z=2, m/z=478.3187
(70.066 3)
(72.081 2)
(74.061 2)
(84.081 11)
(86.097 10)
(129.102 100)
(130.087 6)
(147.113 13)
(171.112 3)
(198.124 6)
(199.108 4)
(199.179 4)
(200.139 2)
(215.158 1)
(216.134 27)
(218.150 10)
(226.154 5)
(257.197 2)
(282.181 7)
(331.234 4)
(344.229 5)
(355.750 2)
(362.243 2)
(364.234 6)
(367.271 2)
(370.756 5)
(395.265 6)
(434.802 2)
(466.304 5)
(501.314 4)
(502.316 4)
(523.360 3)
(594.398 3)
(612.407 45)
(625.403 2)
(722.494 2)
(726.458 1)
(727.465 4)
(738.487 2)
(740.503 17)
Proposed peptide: SKKPALIAK
Reliability: high
Modified residues: none
Chemical formula: C44H82N12O11
Precursor error: +0.3 ppm
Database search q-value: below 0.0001
Neutral mass: 954.623 Da
Order not fixed by the main ion series: P4-L6
Fragment ions: imm. P = 70.07; imm. K-NH3 = 84.08; imm. L/I = 86.10; y1-H2O = 129.10; y1-NH3 = 130.09; y1 = 147.11; b2-H2O = 198.12; b2-NH3 = 199.11; y2-H2O = 200.14; b2 = 216.13; y2 = 218.15; KP internal = 226.15; KK internal = 257.20; PAL internal = 282.18; y3 = 331.23; b3 = 344.23; y7-NH3++ = 362.24; y7++ = 370.76; PALI internal = 395.27; y8++ = 434.80; PALIA internal = 466.30; y6 = 612.41; b6 = 625.40; b7 = 738.49; y7 = 740.50

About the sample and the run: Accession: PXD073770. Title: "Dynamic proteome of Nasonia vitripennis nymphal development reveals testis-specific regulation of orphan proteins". Sample origin: Nasonia vitripennis. Proteolytic enzyme: trypsin. Acquisition was done on Q Exactive HF.